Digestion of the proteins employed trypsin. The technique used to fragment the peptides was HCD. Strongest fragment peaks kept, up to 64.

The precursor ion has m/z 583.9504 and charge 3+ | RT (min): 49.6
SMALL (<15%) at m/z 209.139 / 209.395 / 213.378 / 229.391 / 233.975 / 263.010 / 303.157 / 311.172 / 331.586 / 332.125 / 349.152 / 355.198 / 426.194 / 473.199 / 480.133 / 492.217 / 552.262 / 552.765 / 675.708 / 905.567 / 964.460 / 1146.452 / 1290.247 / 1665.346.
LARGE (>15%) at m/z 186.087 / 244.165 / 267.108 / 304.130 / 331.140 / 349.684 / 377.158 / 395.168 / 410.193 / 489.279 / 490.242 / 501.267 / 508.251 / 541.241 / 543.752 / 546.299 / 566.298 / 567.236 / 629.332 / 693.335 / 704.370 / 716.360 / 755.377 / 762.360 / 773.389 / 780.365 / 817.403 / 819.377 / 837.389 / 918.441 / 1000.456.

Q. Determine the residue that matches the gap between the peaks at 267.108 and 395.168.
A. Gap: 128.060 | Match: glutamine (Q) | Residue mass: 128.059

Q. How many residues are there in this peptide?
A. The peptide has 15 residues.

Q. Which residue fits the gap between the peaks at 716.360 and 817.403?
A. Difference 101.043, in line with threonine (T) (residue mass 101.048).

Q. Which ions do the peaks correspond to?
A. y2 +PK at 244.165, y4 +EQ at 501.267, y5 +Q at 629.332, y6 +S at 716.360, y7 +T at 817.403, b2 +EH at 267.108, b3 +Q at 395.168, b4 +I at 508.251, b5(2+) +P at 303.157, b6 +V at 704.370, y3-NH3 at 355.198, y6-H2O(2+) at 349.684, b3-H2O at 377.158, b4-H2O at 490.242, b10-H2O(2+) at 552.262, int PVN at 311.172, int SQEQ at 473.199, b10-H2O(2+)+i at 552.765

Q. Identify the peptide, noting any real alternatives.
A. EHQIPVNDTSQEQPK (confident)

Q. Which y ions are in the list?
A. y2, y4, y5, y6 and y7.